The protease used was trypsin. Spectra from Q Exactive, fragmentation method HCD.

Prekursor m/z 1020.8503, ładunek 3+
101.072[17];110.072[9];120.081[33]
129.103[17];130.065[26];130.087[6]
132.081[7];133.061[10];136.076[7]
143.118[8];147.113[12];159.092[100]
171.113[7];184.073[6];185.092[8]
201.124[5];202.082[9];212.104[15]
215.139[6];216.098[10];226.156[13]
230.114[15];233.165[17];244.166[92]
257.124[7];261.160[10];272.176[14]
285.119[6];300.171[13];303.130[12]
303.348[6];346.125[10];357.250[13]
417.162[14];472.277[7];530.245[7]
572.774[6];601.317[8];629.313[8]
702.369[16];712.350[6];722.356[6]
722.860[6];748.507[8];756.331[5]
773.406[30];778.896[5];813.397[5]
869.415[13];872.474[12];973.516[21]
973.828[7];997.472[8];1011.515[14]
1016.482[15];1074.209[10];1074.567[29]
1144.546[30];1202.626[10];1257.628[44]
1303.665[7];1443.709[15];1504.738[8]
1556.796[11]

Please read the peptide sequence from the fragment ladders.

Precursor: m/z 1020.8503; charge: 3+; neutral mass: 3059.529 Da.

The y series goes from the C-terminus, and its starting value is water plus a proton (19.018):
y1 147.113: +128.095 = K
y2 244.166: +97.053 = P
y3 357.250: +113.084 = L/I
y4 472.277: +115.027 = D
y5 601.317: +129.040 = E
y6 702.369: +101.052 = T
y7 773.406: +71.037 = A
y8 872.474: +99.068 = V
y9 973.516: +101.042 = T
y10 1074.567: +101.051 = T
y11 1202.626: +128.059 = Q
y12 1303.665: +101.039 = T
y14 1504.738: +201.073 = a gap that may be N + S (this step gives no order)
Last y ion to whole peptide (MH+): 1555.80 = a gap (residues unknown)

b series, read from the N-terminus, starting from a proton (1.007):
b2 261.160: +260.153 = a gap that may be F + L/I (this step gives no order)
b 869.415: +608.255 = a gap (residues unknown)
b 1016.482: +147.067 = F
b 1144.546: +128.064 = Q
b 1257.628: +113.082 = L/I
b 1443.709: +186.081 = W
b 1556.796: +113.087 = L/I

These singly charged ions give only part of the sequence: [gap 260.153][gap 608.255]FQLWL[gap 201.073]TQTTVATEDLPK. I and L are not distinguished.

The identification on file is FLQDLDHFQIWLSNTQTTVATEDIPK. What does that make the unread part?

FL accounts for the 260.153 gap (calc. 260.152).
QDLDH accounts for the 608.255 gap (calc. 608.255).
SN accounts for the 201.073 gap (calc. 201.075).
The peptide's calculated mass is 3059.524 Da.

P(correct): 0.99
Fragment ions: {"y(1)": 147.113, "y(2)": 244.166, "y(3)": 357.250, "y(4)": 472.277, "y(5)": 601.317, "y(6)": 702.369, "y(7)": 773.406, "y(8)": 872.474, "y(9)": 973.516, "y(10)": 1074.567, "y(11)": 1202.626, "y(12)": 1303.665, "y(14)": 1504.738, "b(2)": 261.160, "b(7)": 869.415, "b(8)": 1016.482, "b(9)": 1144.546, "b(9)++": 572.774, "b(10)": 1257.628, "b(10)++": 629.313, "b(11)": 1443.709, "b(11)++": 722.356, "b(12)": 1556.796, "b(12)++": 778.896, "y(1)-H2O": 129.103, "y(1)-NH3": 130.087, "y(2)-H2O": 226.156, "b(13)-H2O++": 813.397, "a(2)": 233.165, "int(VA-CO)": 143.118, "int(VA)": 171.113, "int(SN-H2O)": 184.073, "int(LS)": 201.124, "int(SN)": 202.082, "int(TQ-H2O)": 212.104, "int(NT)": 216.098, "int(TQ)": 230.114, "int(IW-CO)": 272.176, "int(SNT-H2O)": 285.119, "int(IW)": 300.171, "int(SNT)": 303.130, "int(TED)": 346.125, "int(ATED)": 417.162, "imm Q": 101.072, "imm H": 110.072, "imm F": 120.081, "imm W": 159.092, "b(11)++ isotope": 722.860}